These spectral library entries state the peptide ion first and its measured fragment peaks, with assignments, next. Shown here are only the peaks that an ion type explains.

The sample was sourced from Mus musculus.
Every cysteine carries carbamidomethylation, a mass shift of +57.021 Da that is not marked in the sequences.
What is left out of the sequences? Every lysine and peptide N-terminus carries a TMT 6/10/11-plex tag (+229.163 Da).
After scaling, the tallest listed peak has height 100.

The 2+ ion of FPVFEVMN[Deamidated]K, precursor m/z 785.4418
120.0812 33 imm F
230.1708 100 cleaved tag
344.1974 5 internal-PVF
349.2442 19 a1
376.1879 3 internal-VFE
376.2763 29 y1
377.2393 20 b1
473.2404 7 internal-PVFE
474.2939 4 b2
491.3034 6 y2
545.3637 3 a3
573.3613 5 b3
622.3448 9 y3
720.4290 3 b4
721.4124 5 y4
849.4736 6 b5
850.4605 4 y5
948.5374 2 b6
997.5253 6 y6
1193.6487 6 y8
Match probability: 0.99